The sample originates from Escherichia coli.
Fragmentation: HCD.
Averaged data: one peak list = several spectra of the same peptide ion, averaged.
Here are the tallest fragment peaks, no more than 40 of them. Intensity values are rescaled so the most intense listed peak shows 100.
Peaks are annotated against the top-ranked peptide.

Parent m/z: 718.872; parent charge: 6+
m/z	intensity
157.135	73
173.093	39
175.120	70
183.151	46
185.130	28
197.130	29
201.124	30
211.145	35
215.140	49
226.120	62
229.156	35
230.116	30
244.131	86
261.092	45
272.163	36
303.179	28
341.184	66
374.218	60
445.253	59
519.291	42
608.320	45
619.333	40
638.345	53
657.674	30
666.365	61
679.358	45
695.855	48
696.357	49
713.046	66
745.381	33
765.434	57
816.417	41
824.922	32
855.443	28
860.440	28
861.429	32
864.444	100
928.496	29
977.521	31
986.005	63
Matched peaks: [(175.12, "y1"), (303.18, "y3"), (374.22, "y4"), (445.25, "y5"), (608.32, "y6"), (679.36, "y7"), (261.09, "b2"), (272.16, "int SAL")]
Leading candidate: MELVLKDAQSALTVSETTFGRDFN(+0.98)EALVHQVVVAYAAGAR - 60%; else something unlisted - 40%